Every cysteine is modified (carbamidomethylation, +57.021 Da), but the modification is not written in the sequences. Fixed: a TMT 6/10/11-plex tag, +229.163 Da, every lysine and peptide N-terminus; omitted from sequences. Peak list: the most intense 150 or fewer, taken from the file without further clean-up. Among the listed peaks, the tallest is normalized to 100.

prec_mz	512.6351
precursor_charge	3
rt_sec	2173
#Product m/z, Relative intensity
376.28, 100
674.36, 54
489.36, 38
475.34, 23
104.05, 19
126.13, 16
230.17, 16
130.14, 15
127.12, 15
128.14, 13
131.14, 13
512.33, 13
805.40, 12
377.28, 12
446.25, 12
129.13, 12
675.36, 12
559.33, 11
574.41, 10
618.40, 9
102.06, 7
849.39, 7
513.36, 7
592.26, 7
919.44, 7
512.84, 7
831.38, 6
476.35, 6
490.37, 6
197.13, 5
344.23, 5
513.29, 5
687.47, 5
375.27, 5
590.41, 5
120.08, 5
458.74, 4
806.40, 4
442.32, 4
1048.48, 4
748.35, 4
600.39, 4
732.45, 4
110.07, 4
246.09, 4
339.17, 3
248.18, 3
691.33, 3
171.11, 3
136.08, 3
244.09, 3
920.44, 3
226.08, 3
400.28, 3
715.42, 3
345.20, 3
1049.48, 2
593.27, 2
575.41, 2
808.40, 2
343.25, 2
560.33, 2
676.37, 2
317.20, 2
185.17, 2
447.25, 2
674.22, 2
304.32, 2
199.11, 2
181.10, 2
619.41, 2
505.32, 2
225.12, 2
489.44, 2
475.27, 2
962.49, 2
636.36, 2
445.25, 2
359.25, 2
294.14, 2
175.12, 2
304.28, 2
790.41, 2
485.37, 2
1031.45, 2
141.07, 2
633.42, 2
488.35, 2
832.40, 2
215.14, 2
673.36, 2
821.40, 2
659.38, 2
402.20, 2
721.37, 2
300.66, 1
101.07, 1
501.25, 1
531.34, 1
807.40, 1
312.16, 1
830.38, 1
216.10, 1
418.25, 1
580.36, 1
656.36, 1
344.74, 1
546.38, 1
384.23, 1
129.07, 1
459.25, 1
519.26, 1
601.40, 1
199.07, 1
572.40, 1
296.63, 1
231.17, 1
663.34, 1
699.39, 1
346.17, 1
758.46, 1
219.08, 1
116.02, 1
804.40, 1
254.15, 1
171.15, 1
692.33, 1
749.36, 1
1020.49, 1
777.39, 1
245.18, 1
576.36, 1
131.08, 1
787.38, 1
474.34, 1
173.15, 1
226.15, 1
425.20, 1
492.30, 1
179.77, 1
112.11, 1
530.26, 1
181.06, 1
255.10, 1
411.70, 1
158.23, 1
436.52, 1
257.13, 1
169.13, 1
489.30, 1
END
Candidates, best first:
1. DSCVGTLVVK	99%
Mods: only the fixed ones | Molecular formula: C61[13C]8H120N14[15N]2O20S | Backbone bonds with an ion: 8 of 9 | Protein: Complement C3 (C3, P01026) | Residues: 556-565 | Neutral mass: 1534.883 Da | Order not fixed by the main ion series: S2-C3
Assigned peaks: y1 at 376.28, y2 at 475.34, reporter ion at 126.13, tag ion at 230.17, reporter ion at 130.14, reporter ion at 127.12, reporter ion at 128.14, reporter ion at 131.14, y1 isotope at 377.28, reporter ion at 129.13, y3 at 574.41, b6 at 849.39, b3 at 592.26, b6-H2O at 831.38, y2 isotope at 476.35, b5 at 748.35, b4 at 691.33, b1 at 345.20, b3 isotope at 593.27, y3 isotope at 575.41, a1 at 317.20, b7 at 962.49, y1-NH3 at 359.25, a6 at 821.40, tag ion isotope at 231.17, a4 at 663.34, b4 isotope at 692.33, b5 isotope at 749.36
Probably mixed in: SEIDMNEIK (3+), giving b2 at 446.25, y2 at 489.36, b3 at 559.33, y3 at 618.40, b4 at 674.36, y4 at 732.45, b5 at 805.40, b6 at 919.44

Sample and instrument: organism=Rattus norvegicus. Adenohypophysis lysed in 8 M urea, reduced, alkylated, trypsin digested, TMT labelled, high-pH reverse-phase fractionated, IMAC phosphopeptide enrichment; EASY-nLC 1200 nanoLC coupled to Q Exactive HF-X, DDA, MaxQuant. Recorded for this sample: material: adenohypophysis; multiplexed conditions: negative control and GnRH (gonadorelin) treated. enzyme=trypsin. Precursor fragmentation: HCD.